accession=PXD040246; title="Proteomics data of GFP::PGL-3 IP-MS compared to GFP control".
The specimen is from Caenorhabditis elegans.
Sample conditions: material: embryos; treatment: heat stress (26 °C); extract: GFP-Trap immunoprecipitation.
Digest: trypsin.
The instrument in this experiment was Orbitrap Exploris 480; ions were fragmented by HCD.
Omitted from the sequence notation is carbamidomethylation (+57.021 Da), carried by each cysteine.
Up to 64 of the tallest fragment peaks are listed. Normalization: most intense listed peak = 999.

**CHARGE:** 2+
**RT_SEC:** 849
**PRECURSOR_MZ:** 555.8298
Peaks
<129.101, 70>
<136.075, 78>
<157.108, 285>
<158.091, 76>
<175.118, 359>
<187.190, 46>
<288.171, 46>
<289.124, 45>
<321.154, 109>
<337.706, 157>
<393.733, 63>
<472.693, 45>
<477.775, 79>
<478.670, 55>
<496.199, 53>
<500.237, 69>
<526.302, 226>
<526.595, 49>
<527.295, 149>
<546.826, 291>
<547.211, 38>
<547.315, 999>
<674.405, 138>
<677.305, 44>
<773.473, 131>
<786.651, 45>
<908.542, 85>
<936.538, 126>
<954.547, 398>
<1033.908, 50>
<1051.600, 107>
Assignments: y1 175.118; y6^2 393.733; y8 954.547; y8^2 477.775; b5^2 288.171; b6 674.405; b6^2 337.706; b7 773.473; b8 936.538; y1-18 157.108; y1-17 158.091; y2-17 321.154; a8 908.542; precursor-18^2 546.826; precursor-17^2 547.315; Y immonium 136.075
Best candidate: RPAHIVVYR
Assignment confidence: very strong, 98%
Mass error: -0.7 ppm
Explained intensity: 76%
Backbone bonds with an ion: 6 of 8
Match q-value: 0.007
Source protein: Piwi-like protein ergo-1 (ergo-1, O61931)
Organism: Caenorhabditis elegans
Neutral mass: 1109.645 Da
Residues whose order the peaks leave open: P2-A3, H4-I5